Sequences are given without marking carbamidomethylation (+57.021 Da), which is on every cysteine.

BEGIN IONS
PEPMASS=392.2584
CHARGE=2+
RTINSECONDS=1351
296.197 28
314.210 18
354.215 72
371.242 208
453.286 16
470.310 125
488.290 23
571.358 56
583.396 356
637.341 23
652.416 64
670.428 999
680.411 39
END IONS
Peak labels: y6+ at 670.43 | y5+ at 583.40 | y3+ at 371.24 | y4+ at 470.31 | y3-NH3+ at 354.22 | y6-H2O+ at 652.42 | b3-H2O+ at 296.20 | b3+ at 314.21 | y4-NH3+ at 453.29
Leading candidate: ISLVPVR
Estimated confidence: firm
Mods: none; Precursor error: +1.0 ppm; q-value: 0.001; Measured neutral mass: 782.502 Da

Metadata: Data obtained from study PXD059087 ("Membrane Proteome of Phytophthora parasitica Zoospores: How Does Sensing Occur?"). Sampled organism(s): Phytophthora nicotianae. The sample: material: zoospore flagella membrane fraction; time: zoospore stage; medium: V8 liquid medium, then 2% water agar for 7 days, zoospores released in water; extract: membrane-enriched (Mem-PER), SDS-PAGE gel band in-gel tryptic digest. The digesting enzyme was trypsin. MS used: timsTOF Pro.